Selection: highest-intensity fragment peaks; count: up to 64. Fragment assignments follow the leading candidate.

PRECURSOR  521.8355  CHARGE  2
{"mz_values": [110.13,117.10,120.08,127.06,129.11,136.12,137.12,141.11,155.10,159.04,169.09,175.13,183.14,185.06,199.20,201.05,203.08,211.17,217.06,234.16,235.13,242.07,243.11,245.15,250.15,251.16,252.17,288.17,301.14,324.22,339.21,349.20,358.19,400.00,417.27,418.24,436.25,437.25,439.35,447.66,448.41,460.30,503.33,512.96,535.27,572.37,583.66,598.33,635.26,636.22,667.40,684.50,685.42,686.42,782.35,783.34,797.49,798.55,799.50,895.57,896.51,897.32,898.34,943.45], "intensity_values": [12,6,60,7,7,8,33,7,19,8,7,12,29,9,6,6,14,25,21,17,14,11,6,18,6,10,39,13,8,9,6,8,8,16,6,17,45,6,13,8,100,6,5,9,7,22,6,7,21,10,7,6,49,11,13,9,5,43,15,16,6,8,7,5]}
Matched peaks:
- 448.41: y8++
- 685.42: y6
- 436.25: y4
- 798.55: y7
- 252.17: y2
- 137.12: y1-H2O
- 572.37: y5
- 217.06: a2
- 155.10: y1
- 245.15: b2
- 234.16: y2-H2O
- 418.24: y4-H2O
- 895.57: y8
- 400.00: y7++
- 799.50: y7 13C
- 512.96: parent-H2O++
- 358.19: b3
- 667.40: y6-H2O
- 437.25: y4 13C
- 339.21: y3
- 896.51: y8 13C
Candidate: FPLLK(+8.01)PSPK(+8.01), probability 0.99
Mods: a heavy SILAC label on K5 and a heavy SILAC label on K9; Monoisotopic mass: 1041.6558 Da; Precursor error: +0.7 ppm; Matched intensity: 53%; Bond coverage: 8 of 8; Protein match: Isoleucine--tRNA ligase, mitochondrial (IARS2, Q9NSE4); Position in protein: 273-281; Taxon: Homo sapiens; Precursor neutral mass: 1041.656 Da; Order taken from the database: none

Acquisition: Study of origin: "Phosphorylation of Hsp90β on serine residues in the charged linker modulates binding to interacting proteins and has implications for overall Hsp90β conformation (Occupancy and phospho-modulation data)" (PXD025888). Sample species: Homo sapiens. Note that the instrument was Orbitrap Fusion. Expect fragment mass errors of up to 0.5 m/z.